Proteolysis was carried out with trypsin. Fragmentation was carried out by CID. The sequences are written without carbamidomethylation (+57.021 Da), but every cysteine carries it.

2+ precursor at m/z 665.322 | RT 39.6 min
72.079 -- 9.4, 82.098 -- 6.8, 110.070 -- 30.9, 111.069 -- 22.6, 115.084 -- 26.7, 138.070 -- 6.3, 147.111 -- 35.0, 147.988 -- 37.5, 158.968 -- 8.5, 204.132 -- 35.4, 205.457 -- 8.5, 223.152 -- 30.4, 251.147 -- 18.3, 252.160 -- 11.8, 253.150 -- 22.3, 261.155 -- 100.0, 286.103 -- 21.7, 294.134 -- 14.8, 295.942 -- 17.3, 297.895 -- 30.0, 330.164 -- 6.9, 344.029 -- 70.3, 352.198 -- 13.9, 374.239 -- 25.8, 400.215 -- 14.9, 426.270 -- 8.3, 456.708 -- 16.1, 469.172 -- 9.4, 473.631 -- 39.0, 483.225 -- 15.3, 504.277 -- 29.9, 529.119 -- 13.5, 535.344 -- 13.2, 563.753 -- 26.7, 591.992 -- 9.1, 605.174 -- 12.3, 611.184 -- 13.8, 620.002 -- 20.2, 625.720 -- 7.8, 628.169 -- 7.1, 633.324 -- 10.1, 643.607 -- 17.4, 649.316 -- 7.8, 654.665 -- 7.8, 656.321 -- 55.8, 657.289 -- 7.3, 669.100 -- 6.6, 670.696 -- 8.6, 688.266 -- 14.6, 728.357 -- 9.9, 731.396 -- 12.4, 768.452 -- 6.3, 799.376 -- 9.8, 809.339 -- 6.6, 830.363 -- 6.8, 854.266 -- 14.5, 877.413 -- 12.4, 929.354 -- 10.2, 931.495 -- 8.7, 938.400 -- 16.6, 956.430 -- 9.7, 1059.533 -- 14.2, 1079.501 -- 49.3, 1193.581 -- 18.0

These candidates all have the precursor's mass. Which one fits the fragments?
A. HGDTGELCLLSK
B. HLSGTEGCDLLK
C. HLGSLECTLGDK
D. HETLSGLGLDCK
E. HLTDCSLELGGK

Option E.

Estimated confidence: high, 90%
Peak identities:
- y1, 147.11
- y2, 204.13
- y3, 261.16
- y4, 374.24
- y10, 1079.50
- b2, 251.15
- b3, 352.20
- b8, 956.43
- b10²⁺, 563.75
- b8-H2O, 938.40
- a2, 223.15
- parent-H2O²⁺, 656.32
- internal LTD, 330.16
- imm H, 110.07